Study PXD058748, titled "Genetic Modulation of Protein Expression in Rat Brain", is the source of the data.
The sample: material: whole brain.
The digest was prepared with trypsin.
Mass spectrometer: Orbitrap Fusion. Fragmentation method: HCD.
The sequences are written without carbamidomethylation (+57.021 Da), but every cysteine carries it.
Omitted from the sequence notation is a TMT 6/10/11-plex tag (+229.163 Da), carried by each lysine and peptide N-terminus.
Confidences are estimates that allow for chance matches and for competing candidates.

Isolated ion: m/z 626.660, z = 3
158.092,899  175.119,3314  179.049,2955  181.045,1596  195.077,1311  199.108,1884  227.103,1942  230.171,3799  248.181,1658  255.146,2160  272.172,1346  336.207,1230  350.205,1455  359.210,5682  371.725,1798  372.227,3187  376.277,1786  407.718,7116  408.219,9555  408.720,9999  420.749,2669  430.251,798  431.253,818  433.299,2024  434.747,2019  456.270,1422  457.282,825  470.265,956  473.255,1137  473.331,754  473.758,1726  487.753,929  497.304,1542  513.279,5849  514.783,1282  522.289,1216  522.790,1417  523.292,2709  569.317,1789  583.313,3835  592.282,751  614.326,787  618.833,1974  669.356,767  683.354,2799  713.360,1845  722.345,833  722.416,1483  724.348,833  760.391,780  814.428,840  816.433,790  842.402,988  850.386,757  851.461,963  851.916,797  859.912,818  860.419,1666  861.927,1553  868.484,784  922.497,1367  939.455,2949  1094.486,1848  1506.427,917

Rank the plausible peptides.
  QRPQEAPEAEPGSPR: near certain

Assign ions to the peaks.
y1 175.119; y2 272.172; y5 513.279; y7 713.360; y8 842.402; y9 939.455; b5 868.484; b5²⁺ 434.747; b6²⁺ 470.265; b8²⁺ 583.313; b9²⁺ 618.833; b10²⁺ 683.354; b12²⁺ 760.391; y1-NH3 158.092; y2-NH3 255.146; b2-NH3 497.304; b4-NH3 722.416; b5-NH3 851.461; b6-NH3 922.497; tag ion 230.171

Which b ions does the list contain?
b5, b6, b8, b9, b10 and b12.

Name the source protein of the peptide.
ubiquitinyl hydrolase 1 (Usp35, F1M8S4), residues 915 to 929.